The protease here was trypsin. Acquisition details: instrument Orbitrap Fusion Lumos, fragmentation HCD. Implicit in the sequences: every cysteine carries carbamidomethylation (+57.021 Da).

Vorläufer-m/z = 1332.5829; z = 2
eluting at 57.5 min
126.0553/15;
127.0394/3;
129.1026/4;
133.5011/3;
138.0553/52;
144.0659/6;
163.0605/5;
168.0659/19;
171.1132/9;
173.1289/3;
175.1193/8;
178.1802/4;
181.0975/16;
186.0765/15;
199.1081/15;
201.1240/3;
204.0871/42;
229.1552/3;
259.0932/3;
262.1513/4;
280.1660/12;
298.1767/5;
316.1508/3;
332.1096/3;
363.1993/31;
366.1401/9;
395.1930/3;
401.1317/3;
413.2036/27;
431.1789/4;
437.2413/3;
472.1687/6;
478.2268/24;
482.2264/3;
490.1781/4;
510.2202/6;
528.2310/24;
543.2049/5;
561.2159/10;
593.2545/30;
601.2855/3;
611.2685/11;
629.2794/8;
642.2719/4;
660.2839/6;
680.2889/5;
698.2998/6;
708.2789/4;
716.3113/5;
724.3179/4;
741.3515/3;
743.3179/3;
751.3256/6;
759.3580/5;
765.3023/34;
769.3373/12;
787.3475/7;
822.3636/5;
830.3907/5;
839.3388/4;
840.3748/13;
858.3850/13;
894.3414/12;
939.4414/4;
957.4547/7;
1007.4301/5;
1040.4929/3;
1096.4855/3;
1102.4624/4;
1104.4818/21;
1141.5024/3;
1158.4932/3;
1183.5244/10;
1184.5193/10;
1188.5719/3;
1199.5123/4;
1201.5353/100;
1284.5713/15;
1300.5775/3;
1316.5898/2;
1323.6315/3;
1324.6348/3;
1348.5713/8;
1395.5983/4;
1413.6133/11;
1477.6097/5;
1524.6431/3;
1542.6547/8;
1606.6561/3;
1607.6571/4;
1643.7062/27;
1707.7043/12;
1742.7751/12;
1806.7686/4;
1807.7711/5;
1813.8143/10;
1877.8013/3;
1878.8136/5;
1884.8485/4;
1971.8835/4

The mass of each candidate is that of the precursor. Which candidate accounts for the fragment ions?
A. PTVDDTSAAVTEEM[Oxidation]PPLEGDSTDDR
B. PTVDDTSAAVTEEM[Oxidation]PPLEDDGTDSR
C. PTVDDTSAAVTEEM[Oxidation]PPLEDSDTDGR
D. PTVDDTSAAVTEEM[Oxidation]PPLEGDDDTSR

Option D. Number of matched b and y ions: 24 for A, 24 for B, 22 for C and 27 for D.

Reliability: high
Fragment ions:
- 171.11: a2
- 173.13: int(TV-CO)
- 175.12: y1
- 181.10: b2-H2O
- 199.11: b2
- 201.12: int(TV)
- 259.09: int(EE)
- 262.15: y2
- 280.17: b3-H2O
- 298.18: b3
- 316.15: int(TVD)
- 332.11: int(DDT)
- 363.20: y3
- 395.19: b4-H2O
- 413.20: b4
- 431.18: int(TVDD)
- 437.24: int(PPLE)
- 478.23: y4
- 510.22: b5-H2O
- 528.23: b5
- 593.25: y5
- 601.29: a6
- 611.27: b6-H2O
- 629.28: b6
- 698.30: b7-H2O
- 708.28: y6
- 716.31: b7
- 759.36: a8
- 765.30: y7
- 769.34: b8-H2O
- 787.35: b8
- 830.39: a9
- 840.37: b9-H2O
- 858.39: b9
- 894.34: y8
- 939.44: b10-H2O
- 957.45: b10
- 1007.43: y9
- 1040.49: b11-H2O
- 1104.48: y10
- 1183.52: y11-H2O
- 1184.52: y11-NH3
- 1201.54: y11
- 1284.57: y12-CH4SO
- 1300.58: p-CH4SO²⁺
- 1316.59: b13
- 1348.57: y12
- 1413.61: y13-CH4SO
- 1477.61: y13
- 1542.65: b15-H2O
- 1606.66: y14
- 1607.66: y14 isotope
- 1643.71: y15-CH4SO
- 1707.70: y15
- 1742.78: y16-CH4SO
- 1806.77: y16
- 1807.77: y16 isotope
- 1813.81: y17-CH4SO
- 1877.80: y17
- 1878.81: y17 isotope
- 1884.85: y18-CH4SO
- 1971.88: y19-CH4SO